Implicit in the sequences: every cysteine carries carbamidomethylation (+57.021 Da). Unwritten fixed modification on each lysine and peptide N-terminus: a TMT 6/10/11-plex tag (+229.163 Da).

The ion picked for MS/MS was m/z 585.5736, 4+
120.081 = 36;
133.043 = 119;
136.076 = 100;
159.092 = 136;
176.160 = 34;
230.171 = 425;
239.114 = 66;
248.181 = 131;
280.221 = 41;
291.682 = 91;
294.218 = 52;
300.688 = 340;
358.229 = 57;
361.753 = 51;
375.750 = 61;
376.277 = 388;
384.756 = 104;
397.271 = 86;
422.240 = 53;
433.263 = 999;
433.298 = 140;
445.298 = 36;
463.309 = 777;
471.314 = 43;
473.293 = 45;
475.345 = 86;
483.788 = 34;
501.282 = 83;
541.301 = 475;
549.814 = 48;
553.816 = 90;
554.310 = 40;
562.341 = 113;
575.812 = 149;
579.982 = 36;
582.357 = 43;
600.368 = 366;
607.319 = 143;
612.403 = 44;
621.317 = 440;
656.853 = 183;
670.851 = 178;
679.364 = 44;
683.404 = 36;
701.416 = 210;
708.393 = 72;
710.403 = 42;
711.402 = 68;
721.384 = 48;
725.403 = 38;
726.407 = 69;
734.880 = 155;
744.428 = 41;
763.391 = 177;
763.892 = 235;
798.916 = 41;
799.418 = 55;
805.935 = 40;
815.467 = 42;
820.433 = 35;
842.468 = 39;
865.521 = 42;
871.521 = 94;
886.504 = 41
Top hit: KYN(deam)TDCVQGLTHSK, 0.99
Mods: deamidation on N3
Elemental formula: C93[13C]12H170N23[15N]3O31S
Precursor error: +4.0 ppm
Share of listed intensity explained: 69%
Backbone bonds with an ion: 13 of 13
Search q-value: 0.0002
Protein: Sodium/potassium-transporting ATPase subunit alpha-3 (Atp1a3, Q6PIC6)
Location: 44-57
Species: Mus musculus
Neutral mass: 2338.265 Da
Order taken from the database: none
Assignments:
* 133.043 = immonium C(cam)
* 136.076 = immonium Y
* 230.171 = tag ion
* 239.114 = internal TH
* 291.682 = y3-18^2+
* 294.218 = b1^2+
* 300.688 = y3^2+
* 375.750 = b2^2+
* 376.277 = y1
* 433.263 = b3^2+
* 445.298 = y2-18
* 463.309 = y2
* 483.788 = b4^2+
* 541.301 = b5^2+
* 582.357 = y3-18
* 600.368 = y3
* 621.317 = b6^2+
* 670.851 = b7^2+
* 683.404 = y4-18
* 701.416 = y4
* 734.880 = b8^2+
* 763.391 = b9^2+
* 763.892 = b9^2+ 13C
* 865.521 = b3
* 871.521 = y6

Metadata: Taxonomy: Mus musculus. Sample details: material: spinal cord, Triton X-100 insoluble fraction; extract: 0.5% Triton X-100 insoluble fraction. Protease used: trypsin. Data acquired on Orbitrap Fusion Lumos.